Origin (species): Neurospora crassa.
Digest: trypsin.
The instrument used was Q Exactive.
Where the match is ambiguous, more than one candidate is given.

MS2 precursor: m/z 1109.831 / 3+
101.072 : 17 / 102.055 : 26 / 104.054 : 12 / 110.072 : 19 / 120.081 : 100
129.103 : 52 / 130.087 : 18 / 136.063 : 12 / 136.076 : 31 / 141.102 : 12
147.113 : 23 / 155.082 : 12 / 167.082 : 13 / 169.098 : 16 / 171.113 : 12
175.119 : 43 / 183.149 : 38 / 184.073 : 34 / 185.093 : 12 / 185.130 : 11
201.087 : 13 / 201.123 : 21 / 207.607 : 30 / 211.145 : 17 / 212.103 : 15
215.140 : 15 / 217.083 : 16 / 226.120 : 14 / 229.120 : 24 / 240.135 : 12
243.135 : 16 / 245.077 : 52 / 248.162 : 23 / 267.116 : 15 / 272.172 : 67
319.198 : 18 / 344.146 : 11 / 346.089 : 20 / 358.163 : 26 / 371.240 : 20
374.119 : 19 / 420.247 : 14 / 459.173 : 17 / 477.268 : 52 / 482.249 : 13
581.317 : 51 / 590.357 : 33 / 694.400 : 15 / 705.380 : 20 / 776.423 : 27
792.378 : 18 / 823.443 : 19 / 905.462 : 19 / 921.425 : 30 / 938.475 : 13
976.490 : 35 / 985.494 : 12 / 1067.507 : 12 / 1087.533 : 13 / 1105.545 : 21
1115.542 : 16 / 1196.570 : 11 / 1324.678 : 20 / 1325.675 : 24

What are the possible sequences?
{"RQQS(+79.97)VLEDEELDELDDDLEAEADIGTATK": "99%"}

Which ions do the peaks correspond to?
147.113,y1
248.162,y2
319.198,y3
420.247,y4
477.268,y5
590.357,y6
705.380,y7
776.423,y8
905.462,y9
976.490,y10
1105.545,y11
792.378,b6
921.425,b7
129.103,y1-H2O
130.087,y1-NH3
1087.533,y11-H2O
482.249,b4-H3PO4
581.317,b5-H3PO4
694.400,b6-H3PO4
823.443,b7-H3PO4
938.475,b8-H3PO4
1067.507,b9-H3PO4
1196.570,b10-H3PO4
344.146,int. LDD
346.089,int. DDD
358.163,int. LED
374.119,int. EDE
459.173,int. LDDD
101.072,Imm-Q
102.055,Imm-E

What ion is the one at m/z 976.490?
The m/z 976.490 peak is y10, meaning the last 10 residues (AEADIGTATK), charge 1+.

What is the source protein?
Transcription initiation factor TFIID subunit 13 (NCU03464, Q1K4U1), residues 185 to 213.

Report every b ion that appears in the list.
b6 and b7.